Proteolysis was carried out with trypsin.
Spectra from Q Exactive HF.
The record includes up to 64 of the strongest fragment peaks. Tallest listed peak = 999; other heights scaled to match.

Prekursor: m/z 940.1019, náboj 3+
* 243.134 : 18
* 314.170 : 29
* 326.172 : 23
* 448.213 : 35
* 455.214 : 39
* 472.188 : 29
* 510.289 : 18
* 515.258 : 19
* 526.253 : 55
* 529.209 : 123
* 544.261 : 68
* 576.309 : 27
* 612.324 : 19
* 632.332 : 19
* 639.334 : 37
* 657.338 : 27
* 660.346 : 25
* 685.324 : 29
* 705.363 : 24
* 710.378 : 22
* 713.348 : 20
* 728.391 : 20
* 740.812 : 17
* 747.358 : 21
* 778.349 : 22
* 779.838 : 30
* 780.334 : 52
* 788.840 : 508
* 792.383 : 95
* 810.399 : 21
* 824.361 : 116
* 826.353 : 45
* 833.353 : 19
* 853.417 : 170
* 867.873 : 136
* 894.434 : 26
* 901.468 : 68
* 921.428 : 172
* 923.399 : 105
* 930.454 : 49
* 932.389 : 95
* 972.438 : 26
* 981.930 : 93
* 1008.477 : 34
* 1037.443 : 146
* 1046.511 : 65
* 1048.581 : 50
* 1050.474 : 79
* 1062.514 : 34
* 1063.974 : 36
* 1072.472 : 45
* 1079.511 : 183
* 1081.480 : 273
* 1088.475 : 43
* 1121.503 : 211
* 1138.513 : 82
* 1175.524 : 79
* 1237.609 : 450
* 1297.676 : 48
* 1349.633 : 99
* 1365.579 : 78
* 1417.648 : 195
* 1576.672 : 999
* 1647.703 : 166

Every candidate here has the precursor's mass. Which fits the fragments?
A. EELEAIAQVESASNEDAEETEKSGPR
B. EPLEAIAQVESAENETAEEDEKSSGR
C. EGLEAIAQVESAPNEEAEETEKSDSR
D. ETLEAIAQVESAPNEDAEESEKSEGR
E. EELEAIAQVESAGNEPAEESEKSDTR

Selected: D, ETLEAIAQVESAPNEDAEESEKSEGR.

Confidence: firm
Ion assignments:
* 1576.672 = y14
* 788.840 = y14++
* 1081.480 = y20++
* 1121.503 = y10
* 921.428 = y8
* 1647.703 = y15
* 1037.443 = y19-NH3++
* 867.873 = y16++
* 824.361 = y15++
* 923.399 = y17-H2O++
* 792.383 = y7
* 932.389 = y17++
* 981.930 = y18++
* 1050.474 = y9
* 1365.579 = y12
* 544.261 = b5
* 526.253 = b5-H2O
* 780.334 = y14-NH3++
* 1072.472 = y20-H2O++
* 455.214 = b4-H2O
* 639.334 = b6-H2O
* 448.213 = y4
* 779.838 = y14-H2O++
* 314.170 = internal LEA
* 576.309 = y5
* 657.338 = b6
* 326.172 = b3-H2O
* 710.378 = b7-H2O
* 728.391 = b7
* 243.134 = internal LE